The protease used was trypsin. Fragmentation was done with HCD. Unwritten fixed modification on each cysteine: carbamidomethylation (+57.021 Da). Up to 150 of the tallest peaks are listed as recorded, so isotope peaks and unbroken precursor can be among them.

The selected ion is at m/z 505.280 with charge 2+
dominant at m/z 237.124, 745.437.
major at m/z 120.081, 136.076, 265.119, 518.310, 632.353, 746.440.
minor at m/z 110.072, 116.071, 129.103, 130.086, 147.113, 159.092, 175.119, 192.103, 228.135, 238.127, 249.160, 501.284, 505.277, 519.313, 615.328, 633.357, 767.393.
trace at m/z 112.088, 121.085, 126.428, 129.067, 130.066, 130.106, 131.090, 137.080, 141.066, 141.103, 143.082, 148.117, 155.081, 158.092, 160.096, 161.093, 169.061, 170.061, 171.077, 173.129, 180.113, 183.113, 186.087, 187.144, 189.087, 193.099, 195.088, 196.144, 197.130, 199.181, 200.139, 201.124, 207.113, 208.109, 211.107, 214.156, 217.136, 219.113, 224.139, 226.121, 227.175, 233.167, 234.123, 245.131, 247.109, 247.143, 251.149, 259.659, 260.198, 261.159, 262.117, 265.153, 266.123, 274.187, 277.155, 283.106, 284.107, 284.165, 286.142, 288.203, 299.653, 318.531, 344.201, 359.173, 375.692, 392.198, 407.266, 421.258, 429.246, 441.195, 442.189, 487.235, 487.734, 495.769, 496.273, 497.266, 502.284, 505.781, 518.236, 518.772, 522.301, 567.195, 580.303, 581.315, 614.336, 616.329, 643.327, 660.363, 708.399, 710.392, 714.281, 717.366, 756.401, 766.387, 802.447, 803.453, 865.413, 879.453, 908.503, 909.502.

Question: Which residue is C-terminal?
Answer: R (arginine).

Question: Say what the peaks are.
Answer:
175.119  y1 +R
274.187  y2 +V
421.258  y3 +F
518.310  y4 +P
259.659  y4(2+)
632.353  y5 +N
745.437  y6 +I
908.503  y7 +Y
265.119  b2 +TY
158.092  y1-NH3
501.284  y4-NH3
251.149  y4-NH3(2+)
615.328  y5-NH3
247.109  b2-H2O
237.124  a2
505.277  parent(2+)
200.139  int. IN-CO
217.136  int. PF-CO
228.135  int. IN
245.131  int. PF
247.143  int. FV
249.160  int. YI-CO
277.155  int. YI
344.201  int. PFV
359.173  int. NPF
112.088  imm(R-NH3)
120.081  imm(F)
136.076  imm(Y)
121.085  imm(F) iso1
137.080  imm(Y) iso1
238.127  a2 iso1
266.123  b2 iso1
502.284  y4-NH3 iso1
505.781  parent(2+) iso1
519.313  y4 iso1
616.329  y5-NH3 iso1
633.357  y5 iso1
746.440  y6 iso1
909.502  y7 iso1

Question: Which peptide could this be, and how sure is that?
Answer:
1. TYINPFVR, probability 99%

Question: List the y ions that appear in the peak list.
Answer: y1, y2, y3, y4, y5, y6 and y7.

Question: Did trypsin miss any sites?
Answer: No, none.